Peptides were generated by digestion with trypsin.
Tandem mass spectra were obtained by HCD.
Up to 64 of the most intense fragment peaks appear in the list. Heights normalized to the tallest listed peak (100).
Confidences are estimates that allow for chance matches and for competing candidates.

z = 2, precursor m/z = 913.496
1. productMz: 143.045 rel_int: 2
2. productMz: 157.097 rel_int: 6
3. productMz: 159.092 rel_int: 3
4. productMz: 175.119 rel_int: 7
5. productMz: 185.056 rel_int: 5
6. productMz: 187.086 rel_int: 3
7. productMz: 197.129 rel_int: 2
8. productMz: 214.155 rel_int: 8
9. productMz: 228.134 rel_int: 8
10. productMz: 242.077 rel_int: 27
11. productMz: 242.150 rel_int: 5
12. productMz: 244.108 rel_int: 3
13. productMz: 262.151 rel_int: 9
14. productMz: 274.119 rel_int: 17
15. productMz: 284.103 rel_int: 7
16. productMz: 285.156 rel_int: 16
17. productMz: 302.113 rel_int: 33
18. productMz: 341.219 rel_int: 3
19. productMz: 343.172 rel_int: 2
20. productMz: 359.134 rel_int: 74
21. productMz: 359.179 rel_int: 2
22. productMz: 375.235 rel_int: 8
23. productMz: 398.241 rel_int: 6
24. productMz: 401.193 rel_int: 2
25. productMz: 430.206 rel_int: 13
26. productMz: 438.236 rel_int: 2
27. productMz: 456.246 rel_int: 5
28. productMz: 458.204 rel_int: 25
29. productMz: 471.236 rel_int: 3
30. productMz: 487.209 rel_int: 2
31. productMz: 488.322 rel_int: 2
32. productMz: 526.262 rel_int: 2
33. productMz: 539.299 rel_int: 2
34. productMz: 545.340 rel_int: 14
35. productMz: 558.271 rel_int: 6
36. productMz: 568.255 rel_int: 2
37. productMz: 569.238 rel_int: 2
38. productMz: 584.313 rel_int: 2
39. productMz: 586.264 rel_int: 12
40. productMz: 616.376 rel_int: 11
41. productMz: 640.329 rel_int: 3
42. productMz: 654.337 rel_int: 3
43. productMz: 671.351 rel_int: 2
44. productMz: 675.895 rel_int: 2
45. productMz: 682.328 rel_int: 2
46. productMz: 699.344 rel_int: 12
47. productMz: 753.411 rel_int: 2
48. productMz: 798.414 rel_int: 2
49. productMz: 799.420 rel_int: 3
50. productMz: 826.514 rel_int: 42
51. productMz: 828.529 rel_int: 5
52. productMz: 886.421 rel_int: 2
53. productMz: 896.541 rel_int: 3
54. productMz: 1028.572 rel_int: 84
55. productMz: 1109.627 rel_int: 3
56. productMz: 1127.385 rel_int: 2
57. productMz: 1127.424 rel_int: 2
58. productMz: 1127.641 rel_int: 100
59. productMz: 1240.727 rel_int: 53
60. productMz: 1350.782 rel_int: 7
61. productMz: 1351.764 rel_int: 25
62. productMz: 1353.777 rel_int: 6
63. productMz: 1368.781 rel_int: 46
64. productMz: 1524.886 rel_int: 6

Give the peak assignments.
157.097 GV internal, 159.092 imm W, 175.119 y1, 214.155 QI-CO internal, 228.134 VQ internal, 242.150 QI internal, 244.108 WG internal, 262.151 y2, 274.119 a2, 284.103 b2-H2O, 285.156 GVQ internal, 302.113 b2, 341.219 VQI internal, 359.134 b3, 375.235 y3, 398.241 GVQI internal, 430.206 a4, 456.246 QIVD internal, 458.204 b4, 471.236 WGVQ internal, 488.322 y4, 545.340 y5, 568.255 b5-H2O, 569.238 b5-NH3, 586.264 b5, 616.376 y6, 671.351 a6, 675.895 y13-H2O²⁺, 699.344 b6, 798.414 b7, 826.514 y8, 1028.572 y10, 1109.627 y11-H2O, 1127.641 y11, 1240.727 y12, 1350.782 y13-H2O, 1351.764 y13-NH3, 1368.781 y13, 1524.886 y15

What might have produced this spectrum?
DWGVQIVDSPLAGLLSR (almost certain)

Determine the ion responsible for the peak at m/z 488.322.
The peak at m/z 488.322 is y4: the last 4 residues (LLSR), charge 1+.

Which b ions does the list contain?
b2, b3, b4, b5, b6 and b7.

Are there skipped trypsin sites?
No missed sites.